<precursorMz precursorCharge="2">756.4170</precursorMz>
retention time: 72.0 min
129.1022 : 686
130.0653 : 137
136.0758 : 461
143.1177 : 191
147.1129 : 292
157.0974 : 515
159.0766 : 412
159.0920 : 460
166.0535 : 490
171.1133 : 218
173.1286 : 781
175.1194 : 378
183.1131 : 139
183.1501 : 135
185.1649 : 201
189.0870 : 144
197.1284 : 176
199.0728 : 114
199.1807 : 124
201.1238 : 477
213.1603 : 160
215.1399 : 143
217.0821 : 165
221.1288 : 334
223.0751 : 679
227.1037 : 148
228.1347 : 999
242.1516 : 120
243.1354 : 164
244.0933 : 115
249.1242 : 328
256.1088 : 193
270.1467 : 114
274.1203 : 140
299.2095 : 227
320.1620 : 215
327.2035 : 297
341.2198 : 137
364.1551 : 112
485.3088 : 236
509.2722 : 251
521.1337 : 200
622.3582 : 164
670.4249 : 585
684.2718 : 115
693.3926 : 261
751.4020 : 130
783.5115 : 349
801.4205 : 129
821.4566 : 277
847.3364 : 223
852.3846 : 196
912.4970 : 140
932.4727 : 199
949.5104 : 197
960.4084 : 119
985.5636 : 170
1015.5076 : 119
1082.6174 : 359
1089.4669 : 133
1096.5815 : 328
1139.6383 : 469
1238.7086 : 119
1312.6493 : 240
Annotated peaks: 175.1194 y1 +R, 670.4249 y6, 783.5115 y7 +L, 985.5636 y9 +SD, 1082.6174 y10 +P, 1139.6383 y11 +G, 1238.7086 y12 +V, 274.1203 b2 +WS, 256.1088 b2-H2O, 159.0920 imm W
Peptide matches: {"WSVGPSDLPTALIR": "99%"}
Modifications: none; Theoretical neutral mass: 1510.8144 Da; Intensity explained: 19%

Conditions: The protease here was trypsin. Instrument | Orbitrap Fusion Lumos.